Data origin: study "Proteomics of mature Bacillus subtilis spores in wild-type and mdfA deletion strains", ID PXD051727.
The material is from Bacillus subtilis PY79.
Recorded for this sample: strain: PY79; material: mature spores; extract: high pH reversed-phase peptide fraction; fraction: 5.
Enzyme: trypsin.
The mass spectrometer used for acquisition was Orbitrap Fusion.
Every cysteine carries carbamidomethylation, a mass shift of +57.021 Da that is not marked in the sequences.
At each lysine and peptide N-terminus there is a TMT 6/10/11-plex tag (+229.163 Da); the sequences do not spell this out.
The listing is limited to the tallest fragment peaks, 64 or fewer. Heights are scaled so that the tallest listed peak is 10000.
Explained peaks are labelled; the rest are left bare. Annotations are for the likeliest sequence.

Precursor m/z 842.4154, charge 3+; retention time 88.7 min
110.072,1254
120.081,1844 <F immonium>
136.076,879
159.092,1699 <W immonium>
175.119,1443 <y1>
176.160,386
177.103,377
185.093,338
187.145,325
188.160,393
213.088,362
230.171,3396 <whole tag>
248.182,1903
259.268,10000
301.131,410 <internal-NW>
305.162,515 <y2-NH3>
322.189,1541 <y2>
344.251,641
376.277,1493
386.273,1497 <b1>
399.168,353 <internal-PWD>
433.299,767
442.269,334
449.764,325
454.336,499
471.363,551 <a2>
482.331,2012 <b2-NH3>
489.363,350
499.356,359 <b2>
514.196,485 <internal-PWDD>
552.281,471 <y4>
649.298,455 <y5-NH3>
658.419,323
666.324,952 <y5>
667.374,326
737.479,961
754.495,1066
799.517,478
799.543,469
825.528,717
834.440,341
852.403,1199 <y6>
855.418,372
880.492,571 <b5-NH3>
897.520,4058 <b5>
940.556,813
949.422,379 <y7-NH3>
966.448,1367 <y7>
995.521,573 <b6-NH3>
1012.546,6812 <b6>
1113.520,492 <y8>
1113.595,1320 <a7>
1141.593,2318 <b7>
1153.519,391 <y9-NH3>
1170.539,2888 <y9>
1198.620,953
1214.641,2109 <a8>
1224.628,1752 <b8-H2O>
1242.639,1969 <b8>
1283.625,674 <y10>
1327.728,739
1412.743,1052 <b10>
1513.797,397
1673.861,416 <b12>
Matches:
1. RIPWDDETIGFNWNTEFR (0.99)
Modifications: only the fixed ones | Formula: C113[13C]4H166N29[15N]O33 | Calculated mass: 2524.2338 Da | Precursor mass error: -3.7 ppm | Bonds covered: 14 of 17 | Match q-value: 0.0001 | Protein match: Spore coat polysaccharide biosynthesis protein SpsL (spsL, Q7WY56) | Observed mass: 2524.224 Da | Order taken from the database: P3-D5, T15-E16